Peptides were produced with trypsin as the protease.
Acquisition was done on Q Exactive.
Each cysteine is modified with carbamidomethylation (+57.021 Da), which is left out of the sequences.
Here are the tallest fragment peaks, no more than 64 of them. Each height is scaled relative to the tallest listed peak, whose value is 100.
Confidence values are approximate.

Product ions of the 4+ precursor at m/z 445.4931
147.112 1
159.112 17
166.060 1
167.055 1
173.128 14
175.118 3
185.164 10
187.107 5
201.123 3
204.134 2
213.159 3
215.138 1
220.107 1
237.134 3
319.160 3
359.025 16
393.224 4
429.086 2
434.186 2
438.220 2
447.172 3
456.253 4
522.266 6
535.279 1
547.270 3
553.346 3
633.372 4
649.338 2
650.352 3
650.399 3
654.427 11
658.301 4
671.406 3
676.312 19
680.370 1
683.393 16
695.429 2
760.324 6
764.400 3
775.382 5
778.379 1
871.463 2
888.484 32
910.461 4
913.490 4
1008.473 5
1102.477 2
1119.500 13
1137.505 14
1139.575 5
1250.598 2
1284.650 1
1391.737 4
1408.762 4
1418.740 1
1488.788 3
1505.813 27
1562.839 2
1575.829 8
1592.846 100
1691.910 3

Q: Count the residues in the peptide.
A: 16 residues in total.

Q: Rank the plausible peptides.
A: SVSPLRPETEARPPSR
ID confidence: 0.99
Other candidates: -

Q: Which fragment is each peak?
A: {"159.112": "a2", "175.118": "y1", "187.107": "b2", "456.253": "y4", "683.393": "y6", "913.490": "y8", "1139.575": "y10", "1391.737": "y12-NH3", "1408.762": "y12", "1488.788": "y13-NH3", "1505.813": "y13", "1575.829": "y14-NH3", "1592.846": "y14", "1691.910": "y15"}